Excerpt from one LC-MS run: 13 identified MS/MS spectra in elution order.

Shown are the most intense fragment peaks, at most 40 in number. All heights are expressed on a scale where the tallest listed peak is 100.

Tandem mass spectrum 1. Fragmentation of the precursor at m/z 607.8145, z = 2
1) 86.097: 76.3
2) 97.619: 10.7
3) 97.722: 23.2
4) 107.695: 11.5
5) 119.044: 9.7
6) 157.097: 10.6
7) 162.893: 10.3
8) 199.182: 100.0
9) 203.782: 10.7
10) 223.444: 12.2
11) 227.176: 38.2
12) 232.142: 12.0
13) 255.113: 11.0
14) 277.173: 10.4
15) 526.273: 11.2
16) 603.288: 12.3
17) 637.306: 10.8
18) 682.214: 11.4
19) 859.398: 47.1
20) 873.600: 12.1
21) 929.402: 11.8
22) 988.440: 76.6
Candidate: IIEGGAAQQDGR (0.90)
Elemental formula: C49H83N17O19 | Calculated monoisotopic mass: 1213.6051 Da | Explained intensity: 67%
Peak labels: 232.142 [y2 +GR] | 603.288 [y5 +QQD] | 859.398 [y9] | 988.440 [y10 +E] | 227.176 [b2 +II] | 199.182 [a2] | 86.097 [immonium L/I]

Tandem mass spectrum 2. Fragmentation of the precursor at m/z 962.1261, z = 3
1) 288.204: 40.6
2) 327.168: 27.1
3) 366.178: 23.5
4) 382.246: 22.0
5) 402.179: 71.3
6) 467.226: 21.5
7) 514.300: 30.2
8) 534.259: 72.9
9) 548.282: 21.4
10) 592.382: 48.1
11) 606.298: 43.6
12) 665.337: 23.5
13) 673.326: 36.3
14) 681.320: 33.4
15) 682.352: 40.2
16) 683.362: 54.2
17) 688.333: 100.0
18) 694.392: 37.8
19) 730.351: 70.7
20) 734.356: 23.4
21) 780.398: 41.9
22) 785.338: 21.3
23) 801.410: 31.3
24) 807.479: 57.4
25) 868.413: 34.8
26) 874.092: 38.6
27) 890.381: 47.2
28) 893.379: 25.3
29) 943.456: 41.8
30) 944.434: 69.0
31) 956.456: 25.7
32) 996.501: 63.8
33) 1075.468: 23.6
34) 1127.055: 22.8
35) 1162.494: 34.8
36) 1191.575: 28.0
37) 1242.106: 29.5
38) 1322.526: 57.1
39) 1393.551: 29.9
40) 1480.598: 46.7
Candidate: TYHTEFNPPKEHMKDDITGEPLER (0.90)
Elemental formula: C126H190N34O42S | Calculated monoisotopic mass: 2883.3498 Da | Explained intensity: 25%
Peak labels: 514.300 [y4] | 801.410 [y7 +TGE] | 996.501 [y17^2] | 1127.055 [y19^2 +FN] | 1191.575 [y20^2 +E] | 1242.106 [y21^2 +T] | 874.092 [y22^3 +H] | 402.179 [b3 +TYH] | 893.379 [b7] | 682.352 [y6-H2O] | 956.456 [prec-NH3^3]

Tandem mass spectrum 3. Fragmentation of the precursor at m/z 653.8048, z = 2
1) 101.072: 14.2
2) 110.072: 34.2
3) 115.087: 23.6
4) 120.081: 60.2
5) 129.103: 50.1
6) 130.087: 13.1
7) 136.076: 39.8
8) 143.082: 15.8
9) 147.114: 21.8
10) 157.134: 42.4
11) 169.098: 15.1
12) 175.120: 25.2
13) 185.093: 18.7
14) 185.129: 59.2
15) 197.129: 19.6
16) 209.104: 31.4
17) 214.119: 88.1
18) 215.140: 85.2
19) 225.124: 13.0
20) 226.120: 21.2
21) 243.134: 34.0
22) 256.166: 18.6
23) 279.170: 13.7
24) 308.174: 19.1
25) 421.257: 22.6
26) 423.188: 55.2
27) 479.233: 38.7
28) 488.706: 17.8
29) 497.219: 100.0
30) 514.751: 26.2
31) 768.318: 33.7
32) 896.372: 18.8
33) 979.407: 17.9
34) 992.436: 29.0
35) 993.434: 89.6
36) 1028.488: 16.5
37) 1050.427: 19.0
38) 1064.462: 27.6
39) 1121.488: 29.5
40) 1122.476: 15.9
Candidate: EIAPQDESFDR (0.99)
Elemental formula: C55H83N15O22 | Calculated monoisotopic mass: 1305.5837 Da | Explained intensity: 39%
Peak labels: 175.120 [y1 +R] | 768.318 [y6] | 896.372 [y7 +Q] | 993.434 [y8 +P] | 497.219 [y8^2] | 1064.462 [y9 +A] | 243.134 [b2 +EI] | 488.706 [y8-NH3^2] | 225.124 [b2-H2O] | 215.140 [a2] | 101.072 [immonium Q] | 120.081 [immonium F]

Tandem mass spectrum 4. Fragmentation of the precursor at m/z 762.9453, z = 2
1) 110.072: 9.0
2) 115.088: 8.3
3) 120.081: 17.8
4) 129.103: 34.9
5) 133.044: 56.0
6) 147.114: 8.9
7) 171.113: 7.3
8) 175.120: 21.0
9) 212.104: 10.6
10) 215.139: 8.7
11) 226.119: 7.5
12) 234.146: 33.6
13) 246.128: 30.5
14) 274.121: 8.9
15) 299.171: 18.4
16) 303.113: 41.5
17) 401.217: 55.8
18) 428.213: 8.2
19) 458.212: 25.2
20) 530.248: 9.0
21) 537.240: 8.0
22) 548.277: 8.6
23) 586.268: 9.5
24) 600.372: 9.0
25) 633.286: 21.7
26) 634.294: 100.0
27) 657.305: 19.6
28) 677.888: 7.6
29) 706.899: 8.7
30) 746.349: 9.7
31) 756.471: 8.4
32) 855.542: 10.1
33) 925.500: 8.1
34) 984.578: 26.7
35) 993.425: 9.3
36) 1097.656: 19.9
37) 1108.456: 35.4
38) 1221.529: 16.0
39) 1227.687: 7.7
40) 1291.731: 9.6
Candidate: IGQEIEVRPGIVSK (0.99)
Elemental formula: C67H117N19O21 | Calculated monoisotopic mass: 1523.8671 Da | Explained intensity: 27%
Peak labels: 147.114 [y1 +K] | 234.146 [y2 +S] | 600.372 [y6] | 756.471 [y7 +R] | 855.542 [y8 +V] | 984.578 [y9 +E] | 1097.656 [y10 +I] | 677.888 [y12^2 +QE] | 171.113 [b2 +IG] | 299.171 [b3 +Q] | 428.213 [b4 +E] | 925.500 [b8] | 1291.731 [b12] | 129.103 [y1-H2O]

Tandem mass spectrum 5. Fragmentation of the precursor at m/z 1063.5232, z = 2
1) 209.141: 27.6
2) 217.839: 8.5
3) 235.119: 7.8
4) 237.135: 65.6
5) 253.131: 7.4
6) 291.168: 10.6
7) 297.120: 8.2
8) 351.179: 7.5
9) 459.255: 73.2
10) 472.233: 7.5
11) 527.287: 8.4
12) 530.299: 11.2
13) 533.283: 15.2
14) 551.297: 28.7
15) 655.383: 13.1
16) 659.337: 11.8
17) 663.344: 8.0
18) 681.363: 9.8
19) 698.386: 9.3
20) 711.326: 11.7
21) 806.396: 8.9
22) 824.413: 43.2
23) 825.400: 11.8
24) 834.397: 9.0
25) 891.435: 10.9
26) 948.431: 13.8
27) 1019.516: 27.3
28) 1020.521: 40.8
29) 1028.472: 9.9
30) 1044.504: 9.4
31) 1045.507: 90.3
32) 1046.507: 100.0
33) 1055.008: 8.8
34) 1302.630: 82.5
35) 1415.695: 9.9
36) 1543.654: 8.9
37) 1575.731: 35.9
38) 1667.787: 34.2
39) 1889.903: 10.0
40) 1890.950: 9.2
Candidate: HVNTVC[+57.0215]LPSGLSSDEAPAGSK (0.99)
Elemental formula: C88H144N26O33S | Calculated monoisotopic mass: 2125.0110 Da | Explained intensity: 57%
Peak labels: 291.168 [y3 +GSK] | 459.255 [y5 +PA] | 530.299 [y6 +A] | 659.337 [y7 +E] | 948.431 [y10 +SSD] | 1302.630 [y14] | 1415.695 [y15 +L] | 1575.731 [y16 +C[+57.0215]] | 1889.903 [y19 +NTV] | 237.135 [b2 +HV] | 351.179 [b3 +N] | 551.297 [b5 +TV] | 711.326 [b6 +C[+57.0215]] | 824.413 [b7 +L] | 1667.787 [b16] | 834.397 [b16^2] | 1044.504 [y11-NH3] | 533.283 [b5-H2O] | 806.396 [b7-H2O] | 209.141 [a2] | 1055.008 [prec-NH3^2]

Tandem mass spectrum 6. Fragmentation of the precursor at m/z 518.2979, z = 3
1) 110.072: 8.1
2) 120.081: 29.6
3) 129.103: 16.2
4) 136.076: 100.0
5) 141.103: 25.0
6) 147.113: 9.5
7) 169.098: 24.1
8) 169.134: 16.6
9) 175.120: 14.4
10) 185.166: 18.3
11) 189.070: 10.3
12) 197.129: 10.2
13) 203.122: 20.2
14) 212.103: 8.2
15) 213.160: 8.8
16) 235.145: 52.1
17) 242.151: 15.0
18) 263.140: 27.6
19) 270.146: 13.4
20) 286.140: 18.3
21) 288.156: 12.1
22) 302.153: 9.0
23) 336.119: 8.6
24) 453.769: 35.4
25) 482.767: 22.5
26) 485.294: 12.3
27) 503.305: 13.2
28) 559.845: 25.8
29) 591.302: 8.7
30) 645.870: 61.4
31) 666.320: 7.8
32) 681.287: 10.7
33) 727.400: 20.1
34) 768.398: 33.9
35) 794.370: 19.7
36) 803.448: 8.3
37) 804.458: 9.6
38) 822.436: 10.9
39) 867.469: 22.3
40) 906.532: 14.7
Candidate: VYGDIVPNPIPGRR (0.99)
Elemental formula: C70H113N21O19 | Calculated monoisotopic mass: 1551.8522 Da | Explained intensity: 58%
Peak labels: 175.120 [y1 +R] | 485.294 [y4 +PGR] | 906.532 [y8] | 453.769 [y8^2] | 503.305 [y9^2 +V] | 559.845 [y10^2 +I] | 645.870 [y12^2 +GD] | 727.400 [y13^2 +Y] | 263.140 [b2 +VY] | 302.153 [b3-H2O] | 235.145 [a2] | 169.134 [VP-CO internal] | 185.166 [IV-CO internal] | 197.129 [VP internal] | 212.103 [PN internal] | 213.160 [IV internal] | 286.140 [GDI internal] | 336.119 [YGD internal] | 136.076 [immonium Y]

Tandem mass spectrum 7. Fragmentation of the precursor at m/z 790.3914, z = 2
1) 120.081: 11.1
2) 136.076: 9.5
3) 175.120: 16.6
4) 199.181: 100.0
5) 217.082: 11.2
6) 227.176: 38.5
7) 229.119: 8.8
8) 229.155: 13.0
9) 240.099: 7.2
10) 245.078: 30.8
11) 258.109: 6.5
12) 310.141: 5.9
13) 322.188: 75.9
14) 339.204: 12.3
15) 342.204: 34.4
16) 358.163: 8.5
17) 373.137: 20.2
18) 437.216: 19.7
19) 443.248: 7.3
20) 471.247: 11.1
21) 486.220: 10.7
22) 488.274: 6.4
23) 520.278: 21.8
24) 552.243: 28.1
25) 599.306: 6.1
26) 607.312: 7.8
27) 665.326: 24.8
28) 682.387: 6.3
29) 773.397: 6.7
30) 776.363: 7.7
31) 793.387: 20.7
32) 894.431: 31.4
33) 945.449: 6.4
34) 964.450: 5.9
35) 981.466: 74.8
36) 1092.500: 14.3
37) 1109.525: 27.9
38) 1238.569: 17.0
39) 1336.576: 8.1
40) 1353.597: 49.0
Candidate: LLDEQSTQIDDFR (0.99)
Elemental formula: C67H106N18O26 | Calculated monoisotopic mass: 1578.7526 Da | Explained intensity: 88%
Peak labels: 175.120 [y1 +R] | 322.188 [y2 +F] | 437.216 [y3 +D] | 552.243 [y4 +D] | 665.326 [y5 +I] | 793.387 [y6 +Q] | 894.431 [y7 +T] | 981.466 [y8 +S] | 1109.525 [y9 +Q] | 1238.569 [y10 +E] | 1353.597 [y11 +D] | 227.176 [b2 +LL] | 342.204 [b3 +D] | 471.247 [b4 +E] | 599.306 [b5 +Q] | 776.363 [y6-NH3] | 1092.500 [y9-NH3] | 1336.576 [y11-NH3] | 199.181 [a2] | 443.248 [a4] | 217.082 [DE-CO internal] | 229.119 [LD internal] | 240.099 [EQ-H2O internal] | 245.078 [DE internal] | 258.109 [EQ internal] | 358.163 [LDE internal] | 373.137 [DEQ internal] | 486.220 [LDEQ internal] | 120.081 [immonium F]

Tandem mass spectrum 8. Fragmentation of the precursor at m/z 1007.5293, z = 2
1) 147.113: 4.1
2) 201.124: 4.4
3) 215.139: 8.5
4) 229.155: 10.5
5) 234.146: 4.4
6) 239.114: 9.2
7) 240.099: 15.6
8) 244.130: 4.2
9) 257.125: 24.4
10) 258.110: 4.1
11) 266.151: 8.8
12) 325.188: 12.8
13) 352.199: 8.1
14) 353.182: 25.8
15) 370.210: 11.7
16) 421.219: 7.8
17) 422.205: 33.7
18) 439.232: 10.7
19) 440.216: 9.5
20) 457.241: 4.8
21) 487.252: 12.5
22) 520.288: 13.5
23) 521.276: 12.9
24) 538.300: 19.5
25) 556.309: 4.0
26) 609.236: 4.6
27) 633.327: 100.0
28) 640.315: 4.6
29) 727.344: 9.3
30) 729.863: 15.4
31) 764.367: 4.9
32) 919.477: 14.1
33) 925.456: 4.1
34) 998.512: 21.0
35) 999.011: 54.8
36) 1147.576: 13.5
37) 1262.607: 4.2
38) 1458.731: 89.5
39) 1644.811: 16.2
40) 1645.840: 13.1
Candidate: QQISVPVDIDNREEMLK (0.99)
Elemental formula: C85H144N24O30S | Calculated monoisotopic mass: 2013.0201 Da | Explained intensity: 61%
Peak labels: 147.113 [y1 +K] | 520.288 [y4 +EML] | 919.477 [y7 +NRE] | 1147.576 [y9 +ID] | 1262.607 [y10 +D] | 1458.731 [y12 +PV] | 729.863 [y12^2] | 1644.811 [y14 +SV] | 257.125 [b2 +QQ] | 370.210 [b3 +I] | 457.241 [b4 +S] | 556.309 [b5 +V] | 239.114 [b2-H2O] | 240.099 [b2-NH3] | 352.199 [b3-H2O] | 353.182 [b3-NH3] | 439.232 [b4-H2O] | 440.216 [b4-NH3] | 538.300 [b5-H2O] | 925.456 [b16-H2O^2] | 998.512 [prec-H2O^2] | 999.011 [prec-NH3^2] | 201.124 [IS internal]

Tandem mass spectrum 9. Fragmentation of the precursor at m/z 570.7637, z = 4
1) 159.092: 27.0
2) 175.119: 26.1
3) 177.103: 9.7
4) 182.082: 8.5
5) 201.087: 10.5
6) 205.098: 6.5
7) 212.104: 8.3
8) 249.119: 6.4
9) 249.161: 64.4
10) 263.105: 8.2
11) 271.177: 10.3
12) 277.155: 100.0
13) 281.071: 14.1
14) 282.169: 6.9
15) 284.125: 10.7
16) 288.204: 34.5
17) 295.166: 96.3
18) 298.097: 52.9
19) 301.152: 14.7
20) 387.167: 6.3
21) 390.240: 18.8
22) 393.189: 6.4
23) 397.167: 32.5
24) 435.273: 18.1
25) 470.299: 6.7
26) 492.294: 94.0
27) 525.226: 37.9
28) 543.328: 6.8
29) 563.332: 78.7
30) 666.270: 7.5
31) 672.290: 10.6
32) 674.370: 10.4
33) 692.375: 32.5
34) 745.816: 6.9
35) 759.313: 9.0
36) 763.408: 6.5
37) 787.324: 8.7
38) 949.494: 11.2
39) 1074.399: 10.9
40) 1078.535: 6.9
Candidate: C[+57.0215]HVQFDDGDKEWAEAGFIR (0.99)
Elemental formula: C100H142N28O32S | Calculated monoisotopic mass: 2279.0066 Da | Explained intensity: 62%
Peak labels: 175.119 [y1 +R] | 288.204 [y2 +I] | 435.273 [y3 +F] | 492.294 [y4 +G] | 563.332 [y5 +A] | 282.169 [y5^2] | 692.375 [y6 +E] | 763.408 [y7 +A] | 949.494 [y8 +W] | 1078.535 [y9 +E] | 298.097 [b2 +C[+57.0215]H] | 397.167 [b3 +V] | 525.226 [b4 +Q] | 672.290 [b5 +F] | 787.324 [b6 +D] | 1074.399 [b9 +DGD] | 666.270 [b11^2 +KE] | 759.313 [b12^2 +W] | 271.177 [y2-NH3] | 674.370 [y6-H2O] | 177.103 [GF-CO internal] | 201.087 [AE internal] | 205.098 [GF internal] | 263.105 [FD internal] | 301.152 [GDK internal] | 387.167 [EWA internal] | 159.092 [immonium W]

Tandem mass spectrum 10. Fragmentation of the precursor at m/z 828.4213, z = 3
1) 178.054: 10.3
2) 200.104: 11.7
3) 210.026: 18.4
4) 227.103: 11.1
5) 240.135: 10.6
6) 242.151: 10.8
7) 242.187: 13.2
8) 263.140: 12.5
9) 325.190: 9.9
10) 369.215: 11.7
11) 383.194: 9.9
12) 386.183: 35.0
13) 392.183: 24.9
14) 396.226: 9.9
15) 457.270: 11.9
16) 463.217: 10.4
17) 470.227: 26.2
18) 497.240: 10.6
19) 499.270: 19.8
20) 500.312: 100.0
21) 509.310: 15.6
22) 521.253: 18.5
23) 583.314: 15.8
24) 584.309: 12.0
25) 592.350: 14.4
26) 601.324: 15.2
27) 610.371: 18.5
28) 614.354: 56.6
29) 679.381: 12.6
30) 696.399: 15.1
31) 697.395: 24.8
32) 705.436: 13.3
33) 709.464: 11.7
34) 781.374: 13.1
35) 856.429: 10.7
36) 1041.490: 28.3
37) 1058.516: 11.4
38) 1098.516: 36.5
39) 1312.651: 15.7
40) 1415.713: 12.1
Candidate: LKPSSQSDNTITLGPYSDVDAFK (0.90)
Elemental formula: C109H171N27O39 | Calculated monoisotopic mass: 2482.2227 Da | Explained intensity: 25%
Peak labels: 781.374 [y7] | 1041.490 [y9 +PY] | 521.253 [y9^2] | 1098.516 [y10 +G] | 1312.651 [y12 +TL] | 242.187 [b2 +LK] | 1058.516 [b10] | 463.217 [y4-NH3] | 470.227 [b9-H2O^2] | 369.215 [TLGP internal]

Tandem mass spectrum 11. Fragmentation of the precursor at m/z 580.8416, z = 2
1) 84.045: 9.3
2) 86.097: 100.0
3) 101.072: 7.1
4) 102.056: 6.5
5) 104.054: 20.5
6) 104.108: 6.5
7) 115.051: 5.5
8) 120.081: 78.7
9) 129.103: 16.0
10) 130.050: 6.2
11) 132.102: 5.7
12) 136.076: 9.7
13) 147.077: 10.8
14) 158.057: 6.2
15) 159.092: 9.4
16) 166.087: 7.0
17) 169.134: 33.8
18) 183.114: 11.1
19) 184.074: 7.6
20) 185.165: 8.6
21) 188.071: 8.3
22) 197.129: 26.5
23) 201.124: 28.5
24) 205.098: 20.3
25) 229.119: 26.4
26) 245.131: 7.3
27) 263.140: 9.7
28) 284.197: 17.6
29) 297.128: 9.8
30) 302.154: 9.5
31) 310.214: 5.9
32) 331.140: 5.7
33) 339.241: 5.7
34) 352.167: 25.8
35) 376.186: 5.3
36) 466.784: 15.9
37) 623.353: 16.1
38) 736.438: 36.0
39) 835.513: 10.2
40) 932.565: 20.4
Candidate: EVPVLSTLFR (0.90)
Elemental formula: C54H89N13O15 | Calculated monoisotopic mass: 1159.6601 Da | Explained intensity: 61%
Peak labels: 623.353 [y5] | 736.438 [y6 +L] | 835.513 [y7 +V] | 932.565 [y8 +P] | 466.784 [y8^2] | 229.119 [b2 +EV] | 102.056 [a1] | 201.124 [a2] | 169.134 [VP-CO internal] | 197.129 [VP internal] | 310.214 [PVL internal] | 84.045 [immonium E-H2O] | 86.097 [immonium L/I] | 120.081 [immonium F]

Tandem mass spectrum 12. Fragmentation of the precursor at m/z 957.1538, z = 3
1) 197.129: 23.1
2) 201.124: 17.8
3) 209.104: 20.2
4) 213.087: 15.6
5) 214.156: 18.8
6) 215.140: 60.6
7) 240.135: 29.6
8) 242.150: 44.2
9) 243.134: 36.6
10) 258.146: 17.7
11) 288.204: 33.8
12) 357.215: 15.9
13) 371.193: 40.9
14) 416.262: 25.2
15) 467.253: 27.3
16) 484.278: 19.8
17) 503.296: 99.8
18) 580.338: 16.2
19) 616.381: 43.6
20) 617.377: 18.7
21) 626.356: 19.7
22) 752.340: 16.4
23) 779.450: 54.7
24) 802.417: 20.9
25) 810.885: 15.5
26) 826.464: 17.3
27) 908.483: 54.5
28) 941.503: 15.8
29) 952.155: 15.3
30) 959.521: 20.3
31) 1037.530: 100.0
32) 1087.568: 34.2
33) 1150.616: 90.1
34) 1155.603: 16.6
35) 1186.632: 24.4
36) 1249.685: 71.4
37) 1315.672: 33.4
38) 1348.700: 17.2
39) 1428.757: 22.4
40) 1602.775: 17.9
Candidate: EKQTAFEQGAGSEGTVVLEEYLSQLR (0.90)
Elemental formula: C124H197N33O45 | Calculated monoisotopic mass: 2868.4141 Da | Explained intensity: 65%
Peak labels: 288.204 [y2 +LR] | 416.262 [y3 +Q] | 503.296 [y4 +S] | 616.381 [y5 +L] | 779.450 [y6 +Y] | 908.483 [y7 +E] | 1037.530 [y8 +E] | 1150.616 [y9 +L] | 1249.685 [y10 +V] | 258.146 [b2 +EK] | 810.885 [b16^2] | 240.135 [b2-H2O] | 752.340 [b15-H2O^2] | 201.124 [TV internal] | 214.156 [QL-CO internal] | 215.140 [LE-CO internal] | 242.150 [QL internal] | 243.134 [LE internal] | 357.215 [GTVV internal]

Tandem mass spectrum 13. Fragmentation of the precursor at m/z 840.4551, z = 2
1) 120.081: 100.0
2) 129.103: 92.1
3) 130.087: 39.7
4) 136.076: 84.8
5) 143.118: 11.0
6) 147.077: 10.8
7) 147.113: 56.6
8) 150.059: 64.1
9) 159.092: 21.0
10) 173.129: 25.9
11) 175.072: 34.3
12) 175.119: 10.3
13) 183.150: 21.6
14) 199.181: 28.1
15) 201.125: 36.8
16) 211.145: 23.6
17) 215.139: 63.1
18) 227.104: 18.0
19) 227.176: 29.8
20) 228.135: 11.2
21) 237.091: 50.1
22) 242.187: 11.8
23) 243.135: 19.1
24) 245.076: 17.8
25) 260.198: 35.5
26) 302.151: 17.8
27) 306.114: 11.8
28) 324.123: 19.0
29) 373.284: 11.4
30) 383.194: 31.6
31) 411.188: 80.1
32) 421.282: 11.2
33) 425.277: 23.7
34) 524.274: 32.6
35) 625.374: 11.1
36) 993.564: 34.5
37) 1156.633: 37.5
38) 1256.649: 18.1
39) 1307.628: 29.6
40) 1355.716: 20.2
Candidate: [-17.0265]-QGEILYKEFTDIIK (0.90)
Elemental formula: C79H122N16O24 | Calculated monoisotopic mass: 1678.8818 Da | Explained intensity: 63%
Peak labels: 147.113 [y1 +K] | 260.198 [y2 +I] | 373.284 [y3 +I] | 993.564 [y8] | 1156.633 [y9 +Y] | 411.188 [b4] | 524.274 [b5 +L] | 1307.628 [b11] | 129.103 [y1-H2O] | 130.087 [y1-NH3] | 242.187 [y2-H2O] | 383.194 [a4] | 199.181 [IL-CO internal] | 215.139 [EI-CO internal] | 227.176 [IL internal] | 243.135 [EI internal] | 120.081 [immonium F] | 136.076 [immonium Y]

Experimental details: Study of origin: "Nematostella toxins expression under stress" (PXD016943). The sample was taken from Nematostella vectensis. Recorded for this sample: material: whole polyps (3 females pooled); strain: North Carolina population; treatment: control (20 °C, normal conditions). Digested with trypsin. Measured on Q Exactive (HCD).